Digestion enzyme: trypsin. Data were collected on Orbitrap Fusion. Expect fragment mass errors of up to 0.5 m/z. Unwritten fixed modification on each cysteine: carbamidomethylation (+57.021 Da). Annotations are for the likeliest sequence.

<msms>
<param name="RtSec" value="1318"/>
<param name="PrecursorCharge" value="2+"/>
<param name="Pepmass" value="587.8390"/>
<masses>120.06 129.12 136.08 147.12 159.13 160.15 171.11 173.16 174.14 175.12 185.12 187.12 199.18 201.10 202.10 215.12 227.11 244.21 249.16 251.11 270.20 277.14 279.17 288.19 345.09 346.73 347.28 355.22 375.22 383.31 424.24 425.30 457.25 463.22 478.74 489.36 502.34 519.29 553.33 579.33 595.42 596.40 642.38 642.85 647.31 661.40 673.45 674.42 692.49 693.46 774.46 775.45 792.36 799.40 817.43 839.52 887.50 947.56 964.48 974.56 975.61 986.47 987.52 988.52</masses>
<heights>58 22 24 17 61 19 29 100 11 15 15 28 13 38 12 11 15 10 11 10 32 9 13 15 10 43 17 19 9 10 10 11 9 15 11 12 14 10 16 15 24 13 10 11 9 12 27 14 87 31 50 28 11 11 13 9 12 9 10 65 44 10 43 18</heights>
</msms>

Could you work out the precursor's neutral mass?
1173.663 Da; that is (m/z − 1.00728) times 2.

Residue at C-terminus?
Lysine, symbol K.

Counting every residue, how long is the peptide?
Length: 12 residues.

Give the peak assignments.
- a2, 173.16
- y10, 974.56
- y8, 774.46
- y10+i, 975.61
- b2, 201.10
- b3-H2O, 270.20
- y2-NH3, 187.12
- y8+i, 775.45
- y7, 673.45
- y1-H2O, 129.12
- y1, 147.12
- b3, 288.19
- y7+i, 674.42
- b5, 502.34
- y9, 887.50
- b4-H2O, 383.31
- y5, 519.29

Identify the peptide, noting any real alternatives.
1) SISLTGPTTLGK [99%]

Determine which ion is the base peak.
It is a2 at m/z 173.16: the first 2 residues (SI), charge 1+, minus CO.

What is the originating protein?
non-specific serine/threonine protein kinase (Nmar_1783, A9A3X9), residues 44 to 55.

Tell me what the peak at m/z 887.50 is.
The peak at m/z 887.50 is y9: the last 9 residues (LTGPTTLGK), charge 1+.

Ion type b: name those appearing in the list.
b2, b3 and b5.